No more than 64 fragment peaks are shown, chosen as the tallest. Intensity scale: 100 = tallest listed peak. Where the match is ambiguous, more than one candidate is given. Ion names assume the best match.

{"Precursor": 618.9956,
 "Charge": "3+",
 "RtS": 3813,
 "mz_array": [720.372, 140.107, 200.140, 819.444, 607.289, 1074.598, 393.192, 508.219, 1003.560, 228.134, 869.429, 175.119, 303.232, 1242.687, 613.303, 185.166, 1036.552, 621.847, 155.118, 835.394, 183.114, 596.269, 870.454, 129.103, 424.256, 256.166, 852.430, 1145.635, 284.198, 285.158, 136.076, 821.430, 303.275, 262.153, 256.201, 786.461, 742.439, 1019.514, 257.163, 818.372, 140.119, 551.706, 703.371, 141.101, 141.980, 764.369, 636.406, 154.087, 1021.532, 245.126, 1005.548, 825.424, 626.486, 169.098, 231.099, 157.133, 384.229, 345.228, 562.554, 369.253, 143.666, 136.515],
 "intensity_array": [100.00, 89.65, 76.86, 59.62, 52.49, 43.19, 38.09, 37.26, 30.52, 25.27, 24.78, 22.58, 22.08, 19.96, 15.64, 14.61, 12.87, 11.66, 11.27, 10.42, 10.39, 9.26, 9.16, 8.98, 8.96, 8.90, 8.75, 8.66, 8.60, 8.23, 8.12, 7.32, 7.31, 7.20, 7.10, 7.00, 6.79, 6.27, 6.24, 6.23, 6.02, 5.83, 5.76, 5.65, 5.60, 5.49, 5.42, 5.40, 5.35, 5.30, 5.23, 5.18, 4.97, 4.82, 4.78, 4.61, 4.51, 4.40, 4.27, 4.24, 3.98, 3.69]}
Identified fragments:
- int. PA-CO, 141.101
- int. PA, 169.098
- y1, 175.119
- a2, 200.140
- b2, 228.134
- y2-NH3, 245.126
- int. AK(+56.03), 256.166
- int. K(+56.03)V-CO, 256.201
- a3, 257.163
- y2, 262.153
- int. K(+56.03)V, 284.198
- b3, 285.158
- b4, 384.229
- y3, 393.192
- int. PAAK(+56.03), 424.256
- y4, 508.219
- b6-NH3, 596.269
- y5, 607.289
- y11++, 621.847
- int. PAAK(+56.03)VL, 636.406
- y6, 720.372
- y7, 819.444
- b9-NH3, 835.394
- b9, 852.430
- y8, 1003.560
- b10-NH3, 1019.514
- b10, 1036.552
- y9, 1074.598
- y10, 1145.635
- y11, 1242.687
Ranked matches:
#1 NIGVDNPAAK(+56.03)VLVDMSR (confidence 90%)
Modifications: propionylation on K10
Intensity explained: 66%
Bonds covered: 14 of 16
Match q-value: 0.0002
From protein: T-complex protein 1 subunit beta (CCT2, P78371)
Observed mass: 1853.965 Da
Residues the ladder does not order: N1-I2, D5-N6

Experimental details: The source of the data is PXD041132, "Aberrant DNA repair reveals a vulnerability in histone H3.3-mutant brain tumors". Sample origin: Homo sapiens. Experimental condition: strain: U2OS; material: cells (histone gel bands from total extract). Proteins were subjected to digestion with trypsin. Spectra from Q Exactive HF, fragmentation method HCD.